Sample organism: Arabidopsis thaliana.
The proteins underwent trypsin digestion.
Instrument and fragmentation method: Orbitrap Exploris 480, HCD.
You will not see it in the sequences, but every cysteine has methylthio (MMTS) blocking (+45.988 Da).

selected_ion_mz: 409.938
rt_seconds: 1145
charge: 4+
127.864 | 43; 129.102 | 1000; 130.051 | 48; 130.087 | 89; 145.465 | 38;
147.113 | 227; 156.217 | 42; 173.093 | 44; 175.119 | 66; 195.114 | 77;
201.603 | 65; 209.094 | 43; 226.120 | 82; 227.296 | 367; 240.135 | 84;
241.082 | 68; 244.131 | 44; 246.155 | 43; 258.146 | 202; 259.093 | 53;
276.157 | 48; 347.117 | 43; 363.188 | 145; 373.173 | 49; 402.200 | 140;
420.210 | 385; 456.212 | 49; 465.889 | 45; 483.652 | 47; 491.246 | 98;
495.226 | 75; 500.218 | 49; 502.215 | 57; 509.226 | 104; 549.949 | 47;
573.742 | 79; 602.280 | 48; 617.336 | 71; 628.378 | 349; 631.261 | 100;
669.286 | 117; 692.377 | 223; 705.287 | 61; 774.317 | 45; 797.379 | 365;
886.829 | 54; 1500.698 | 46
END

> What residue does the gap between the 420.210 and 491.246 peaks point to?
The interval measures 71.036 and matches alanine (A), residue mass 71.037.

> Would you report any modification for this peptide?
Negative.

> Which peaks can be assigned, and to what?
[(147.11, "y1"), (276.16, "y2"), (363.19, "y3"), (420.21, "y4"), (491.25, "y5"), (244.13, "b2"), (373.17, "b3"), (502.22, "b4"), (631.26, "b5"), (509.23, "b8++"), (573.74, "b9++"), (129.10, "y1-H2O"), (130.09, "y1-NH3"), (258.15, "y2-H2O"), (173.09, "y3-H2O++"), (402.20, "y4-H2O"), (201.60, "y4-H2O++"), (602.28, "y6-H2O"), (495.23, "y9-NH3++"), (226.12, "b2-H2O"), (500.22, "b8-H2O++")]

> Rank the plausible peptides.
DKEEEKEEEAGSEK
Match confidence: probable, 90%
Other candidates: none close

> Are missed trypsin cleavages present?
Yes: after K2 and K6 (2 in all).